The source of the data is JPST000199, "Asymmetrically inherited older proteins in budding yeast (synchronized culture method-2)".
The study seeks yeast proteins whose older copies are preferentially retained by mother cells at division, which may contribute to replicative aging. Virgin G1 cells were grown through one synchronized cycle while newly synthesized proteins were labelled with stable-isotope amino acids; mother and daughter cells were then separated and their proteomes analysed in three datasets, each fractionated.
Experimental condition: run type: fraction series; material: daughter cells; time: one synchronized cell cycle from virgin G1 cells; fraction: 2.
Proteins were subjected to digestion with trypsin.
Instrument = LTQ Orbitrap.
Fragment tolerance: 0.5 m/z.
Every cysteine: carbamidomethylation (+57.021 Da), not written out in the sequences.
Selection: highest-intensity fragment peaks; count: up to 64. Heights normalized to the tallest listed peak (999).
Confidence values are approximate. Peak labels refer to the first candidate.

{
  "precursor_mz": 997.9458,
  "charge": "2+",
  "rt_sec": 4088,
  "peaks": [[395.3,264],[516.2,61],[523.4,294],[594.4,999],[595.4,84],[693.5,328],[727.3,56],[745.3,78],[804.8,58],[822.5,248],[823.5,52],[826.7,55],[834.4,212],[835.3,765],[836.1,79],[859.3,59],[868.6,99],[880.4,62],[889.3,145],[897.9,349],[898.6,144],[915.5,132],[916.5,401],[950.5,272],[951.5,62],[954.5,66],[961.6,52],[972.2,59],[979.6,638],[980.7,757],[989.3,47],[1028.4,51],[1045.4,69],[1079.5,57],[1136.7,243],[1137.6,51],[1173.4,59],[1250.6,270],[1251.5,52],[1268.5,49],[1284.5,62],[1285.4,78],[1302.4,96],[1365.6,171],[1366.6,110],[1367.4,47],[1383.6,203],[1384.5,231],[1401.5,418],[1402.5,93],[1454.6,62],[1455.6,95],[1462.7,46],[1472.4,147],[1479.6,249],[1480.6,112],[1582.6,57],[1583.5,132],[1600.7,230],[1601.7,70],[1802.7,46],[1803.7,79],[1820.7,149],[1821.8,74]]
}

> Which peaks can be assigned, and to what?
y3 = 395.3; y4 = 523.4; y5 = 594.4; y6 = 693.5; y7 = 822.5; y8 = 950.5; y9 = 1079.5; y10 = 1136.7; y11 = 1250.6; y12 = 1365.6; y13 = 1479.6; y15(2+) = 897.9; b4 = 516.2; b6 = 745.3; b7 = 859.3; b8 = 916.5; b9 = 1045.4; b10 = 1173.4; b11 = 1302.4; b12 = 1401.5; b14 = 1600.7; b16 = 1820.7; y13-NH3 = 1462.7; b6-H2O = 727.3; b9-NH3 = 1028.4; b11-H2O = 1284.5; b12-H2O = 1383.6; b12-NH3 = 1384.5; b13-H2O = 1454.6; b13-NH3 = 1455.6; b14-H2O = 1582.6; b16-H2O = 1802.7; y5+i = 595.4; y7+i = 823.5; y8+i = 951.5; y10+i = 1137.6; y11+i = 1251.5; y12+i = 1366.6; b12+i = 1402.5; y13+i = 1480.6; b14+i = 1601.7; b16+i = 1821.8

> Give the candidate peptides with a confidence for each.
#1 VTWENDNGEQEVAQGYR 99%

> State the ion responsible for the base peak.
Peak at m/z 594.4, assigned y5: the last 5 residues (AQGYR), charge 1+.

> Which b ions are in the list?
b4, b6, b7, b8, b9, b10, b11, b12, b14 and b16.

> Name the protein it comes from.
NADP-specific glutamate dehydrogenase 2 (GDH3, P39708), residues 48 to 64.

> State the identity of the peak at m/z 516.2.
Assignment for m/z 516.2: b4, i.e. the first 4 residues (VTWE), charge 1+.